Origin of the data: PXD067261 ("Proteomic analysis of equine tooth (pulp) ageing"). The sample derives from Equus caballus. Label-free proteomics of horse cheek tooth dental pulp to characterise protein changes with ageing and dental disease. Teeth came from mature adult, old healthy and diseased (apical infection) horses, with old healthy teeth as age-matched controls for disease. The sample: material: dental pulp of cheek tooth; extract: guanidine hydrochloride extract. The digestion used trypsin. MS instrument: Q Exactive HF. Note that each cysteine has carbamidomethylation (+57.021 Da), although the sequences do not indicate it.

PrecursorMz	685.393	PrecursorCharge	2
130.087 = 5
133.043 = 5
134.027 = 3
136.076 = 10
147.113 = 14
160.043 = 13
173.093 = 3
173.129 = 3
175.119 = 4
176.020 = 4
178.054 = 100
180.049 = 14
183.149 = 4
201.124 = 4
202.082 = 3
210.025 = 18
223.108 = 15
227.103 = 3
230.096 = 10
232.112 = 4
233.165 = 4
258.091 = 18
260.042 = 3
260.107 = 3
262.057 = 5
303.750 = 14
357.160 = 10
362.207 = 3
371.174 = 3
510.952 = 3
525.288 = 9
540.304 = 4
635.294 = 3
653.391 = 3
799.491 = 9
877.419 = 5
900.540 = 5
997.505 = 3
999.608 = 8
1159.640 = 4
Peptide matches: {"IPCVTPETVLIK": "99%"}
Modifications: only the fixed ones
Theoretical neutral mass: 1368.7687 Da
Cleavages seen: 6 of 11
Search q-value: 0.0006
Species: Equus caballus
Residues the ladder does not order: I1-P2, P6-V9
Interpreted peaks: 147.113 is y1, 799.491 is y7, 999.608 is y9, 133.043 is immonium C(cam), 900.540 is y8, 130.087 is y1-NH3, 183.149 is a2, 1159.640 is y10, 371.174 is b3, 997.505 is b9